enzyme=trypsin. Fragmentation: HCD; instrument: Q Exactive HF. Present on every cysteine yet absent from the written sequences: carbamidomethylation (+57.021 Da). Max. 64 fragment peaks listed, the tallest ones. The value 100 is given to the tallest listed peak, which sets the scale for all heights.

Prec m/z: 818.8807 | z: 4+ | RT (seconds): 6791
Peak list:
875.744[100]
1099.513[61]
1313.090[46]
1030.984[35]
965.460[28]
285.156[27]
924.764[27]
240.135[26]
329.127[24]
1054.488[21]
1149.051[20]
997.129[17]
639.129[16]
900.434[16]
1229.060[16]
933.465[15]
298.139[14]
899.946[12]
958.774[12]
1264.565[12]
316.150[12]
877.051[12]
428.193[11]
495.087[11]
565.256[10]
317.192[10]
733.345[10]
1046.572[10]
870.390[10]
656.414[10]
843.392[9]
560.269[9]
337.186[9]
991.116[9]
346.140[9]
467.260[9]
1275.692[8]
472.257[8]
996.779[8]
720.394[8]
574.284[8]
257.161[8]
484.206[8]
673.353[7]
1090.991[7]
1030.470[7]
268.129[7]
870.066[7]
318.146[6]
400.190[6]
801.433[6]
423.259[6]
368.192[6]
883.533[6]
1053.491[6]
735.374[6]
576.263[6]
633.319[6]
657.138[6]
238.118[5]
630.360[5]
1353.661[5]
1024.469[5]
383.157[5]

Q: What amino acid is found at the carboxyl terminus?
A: Arginine, symbol R.

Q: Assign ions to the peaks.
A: 875.744 y23^3, 1099.513 y19^2, 1313.090 y23^2, 1030.984 y18^2, 965.460 y17^2, 285.156 b3, 924.764 y24^3, 329.127 int. PAC, 1149.051 y20^2, 1229.060 y21^2, 933.465 y9, 298.139 int. VDT-H2O, 899.946 y16^2, 1264.565 y22^2, 316.150 int. VDT, 565.256 int. PACVH, 317.192 y3, 733.345 y19^3, 843.392 y22^3, 996.779 y26^3, 257.161 a3, 484.206 b5-NH3, 1090.991 y19-NH3^2, 268.129 b3-NH3, 400.190 b4, 630.360 y6, 383.157 b4-NH3

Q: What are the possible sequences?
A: ANVDTFPACVHMMSNEREHLSSEALEAAR (prob. 0.99)

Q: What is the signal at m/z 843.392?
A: The ion observed at m/z 843.392 is y22^3. It represents the last 22 residues (ACVHMMSNEREHLSSEALEAAR), charge 3+.